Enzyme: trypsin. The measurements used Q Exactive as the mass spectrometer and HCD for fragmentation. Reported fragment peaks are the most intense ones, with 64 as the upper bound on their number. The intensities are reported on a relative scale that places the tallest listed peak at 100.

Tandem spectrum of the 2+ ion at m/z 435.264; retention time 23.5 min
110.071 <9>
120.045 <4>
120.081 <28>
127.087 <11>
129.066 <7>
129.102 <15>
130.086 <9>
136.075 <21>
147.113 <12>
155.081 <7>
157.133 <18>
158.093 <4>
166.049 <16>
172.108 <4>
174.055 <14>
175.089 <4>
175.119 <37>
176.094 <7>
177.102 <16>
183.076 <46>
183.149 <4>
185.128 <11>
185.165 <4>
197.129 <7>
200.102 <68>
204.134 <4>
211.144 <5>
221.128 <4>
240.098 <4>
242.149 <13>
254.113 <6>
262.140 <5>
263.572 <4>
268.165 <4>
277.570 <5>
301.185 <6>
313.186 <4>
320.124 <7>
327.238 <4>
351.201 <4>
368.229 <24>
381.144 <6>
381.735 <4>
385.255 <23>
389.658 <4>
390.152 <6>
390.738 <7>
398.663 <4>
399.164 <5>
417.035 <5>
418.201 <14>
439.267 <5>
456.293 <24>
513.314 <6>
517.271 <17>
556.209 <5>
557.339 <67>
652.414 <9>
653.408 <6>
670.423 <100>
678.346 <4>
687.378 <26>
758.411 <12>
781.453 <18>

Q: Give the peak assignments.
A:
y1 +R 175.119
y3 +PL 385.255
y4 +A 456.293
y5 +T 557.339
y6 +L 670.423
b2 +AQ 200.102
b3 +L 313.186
y1-NH3 158.093
y3-NH3 368.229
y4-NH3 439.267
y6-H2O 652.414
y7-NH3 781.453
y7-H2O++ 390.738
b2-NH3 183.076
a2 172.108
PL-CO internal 183.149
PL internal 211.144
QL internal 242.149

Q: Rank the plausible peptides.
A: AQLTAPLR
Assignment confidence: 0.99

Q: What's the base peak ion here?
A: Ion y6 is the peak at m/z 670.423: the last 6 residues (LTAPLR), charge 1+.

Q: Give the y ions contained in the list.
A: y1, y3, y4, y5 and y6.